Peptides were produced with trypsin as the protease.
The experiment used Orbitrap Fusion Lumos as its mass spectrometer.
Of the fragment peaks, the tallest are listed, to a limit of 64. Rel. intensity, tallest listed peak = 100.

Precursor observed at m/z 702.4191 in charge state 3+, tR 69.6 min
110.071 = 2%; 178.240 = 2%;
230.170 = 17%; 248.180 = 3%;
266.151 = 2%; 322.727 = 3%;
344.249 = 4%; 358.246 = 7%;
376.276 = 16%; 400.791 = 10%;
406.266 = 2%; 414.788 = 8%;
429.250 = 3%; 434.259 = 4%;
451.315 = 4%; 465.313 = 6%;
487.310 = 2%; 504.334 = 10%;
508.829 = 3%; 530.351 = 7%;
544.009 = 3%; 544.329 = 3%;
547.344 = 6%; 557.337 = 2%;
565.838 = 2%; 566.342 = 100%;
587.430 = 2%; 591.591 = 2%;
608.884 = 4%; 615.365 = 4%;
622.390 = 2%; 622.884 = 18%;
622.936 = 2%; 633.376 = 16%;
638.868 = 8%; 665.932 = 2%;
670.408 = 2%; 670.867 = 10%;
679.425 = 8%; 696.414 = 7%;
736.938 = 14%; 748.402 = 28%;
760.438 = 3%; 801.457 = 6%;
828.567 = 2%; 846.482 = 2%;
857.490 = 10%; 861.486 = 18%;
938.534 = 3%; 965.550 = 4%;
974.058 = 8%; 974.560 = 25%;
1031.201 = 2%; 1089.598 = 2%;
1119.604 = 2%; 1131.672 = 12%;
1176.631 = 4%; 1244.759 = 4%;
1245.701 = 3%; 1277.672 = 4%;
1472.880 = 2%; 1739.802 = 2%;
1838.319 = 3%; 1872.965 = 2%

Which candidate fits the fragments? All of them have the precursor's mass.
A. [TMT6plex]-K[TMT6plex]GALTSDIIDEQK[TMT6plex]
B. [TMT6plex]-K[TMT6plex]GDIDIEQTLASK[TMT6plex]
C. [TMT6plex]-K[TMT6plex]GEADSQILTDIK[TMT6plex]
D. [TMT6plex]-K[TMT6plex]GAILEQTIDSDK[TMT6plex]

Option A, [TMT6plex]-K[TMT6plex]GALTSDIIDEQK[TMT6plex]. Matched b and y ions per candidate: 23 for A, 4 for B, 3 for C and 7 for D.

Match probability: 0.99
Fragment matches:
376.276 → y1
504.334 → y2
633.376 → y3
748.402 → y4
861.486 → y5
1089.598 → y7
1176.631 → y8
1277.672 → y9
587.430 → b1
322.727 → b2^2
358.246 → b3^2
828.567 → b4
414.788 → b4^2
465.313 → b5^2
508.829 → b6^2
1131.672 → b7
566.342 → b7^2
1244.759 → b8
622.884 → b8^2
679.425 → b9^2
1472.880 → b10
736.938 → b10^2
801.457 → b11^2
487.310 → y2-17
615.365 → y3-18
557.337 → b7-18^2
696.414 → precursor-18^3
230.170 → intact tag